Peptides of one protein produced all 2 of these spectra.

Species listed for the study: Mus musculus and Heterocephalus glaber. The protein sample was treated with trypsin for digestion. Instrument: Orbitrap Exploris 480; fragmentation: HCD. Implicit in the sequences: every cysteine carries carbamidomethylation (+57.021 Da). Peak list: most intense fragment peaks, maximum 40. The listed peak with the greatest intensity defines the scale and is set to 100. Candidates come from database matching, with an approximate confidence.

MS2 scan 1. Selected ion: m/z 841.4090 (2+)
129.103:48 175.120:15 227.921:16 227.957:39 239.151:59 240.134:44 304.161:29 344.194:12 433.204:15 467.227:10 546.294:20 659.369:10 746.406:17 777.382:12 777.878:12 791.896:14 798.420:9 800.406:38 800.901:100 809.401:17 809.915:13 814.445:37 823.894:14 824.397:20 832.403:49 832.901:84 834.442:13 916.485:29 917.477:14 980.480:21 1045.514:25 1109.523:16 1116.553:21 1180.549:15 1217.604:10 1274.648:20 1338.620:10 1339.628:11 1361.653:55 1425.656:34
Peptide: QKSGTAEM[+15.9949]SSILEER, probability 0.99
Fragment ions: parent-NH3++ at 832.901; b_2-H2O at 239.151; y_13-CH4SO at 1361.653; parent-H2O++ at 832.403; b_2-NH3 at 240.134; y_13 at 1425.656; y_2 at 304.161; y_9-CH4SO at 1045.514; y_10-CH4SO at 1116.553; y_8 at 980.480; y_4 at 546.294; y_6 at 746.406; y_9 at 1109.523; y_10 at 1180.549; y_3 at 433.204; y_1 at 175.120; b_3 at 344.194; y_14++ isotope at 777.878; y_14++ at 777.382; y_12 isotope at 1339.628; y_11-CH4SO at 1217.604; y_12 at 1338.620; y_5 at 659.369

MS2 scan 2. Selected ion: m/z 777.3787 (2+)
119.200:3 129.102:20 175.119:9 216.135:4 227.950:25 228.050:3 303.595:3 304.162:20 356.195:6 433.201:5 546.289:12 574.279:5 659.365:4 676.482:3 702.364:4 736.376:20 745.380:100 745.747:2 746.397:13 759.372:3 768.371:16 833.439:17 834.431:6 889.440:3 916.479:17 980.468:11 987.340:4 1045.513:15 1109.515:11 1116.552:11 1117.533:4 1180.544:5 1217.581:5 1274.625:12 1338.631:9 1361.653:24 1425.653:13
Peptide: KSGTAEM[+15.9949]SSILEER, probability 0.99
Fragment ions: parent-CH4SO++ at 745.380; y_13-CH4SO at 1361.653; y_2 at 304.162; y_8-CH4SO at 916.479; y_7 at 833.439; parent-H2O++ at 768.371; y_9-CH4SO at 1045.513; y_13 at 1425.653; y_6 at 746.397; y_4 at 546.289; y_12-CH4SO at 1274.625; y_10-CH4SO at 1116.552; y_9 at 1109.515; y_8 at 980.468; y_1 at 175.119; y_12 at 1338.631; b_4-H2O at 356.195; b_6 at 574.279; y_10 at 1180.544; y_3 at 433.201; b_2 at 216.135; y_5 at 659.365

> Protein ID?
ATP synthase subunit alpha (Atp5a1, G5BL81, Heterocephalus glaber).

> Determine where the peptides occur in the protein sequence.
QKSGTAEMSSILEER (44-58), KSGTAEMSSILEER (45-58).

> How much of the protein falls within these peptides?
3% of the sequence (15 out of 553 residues).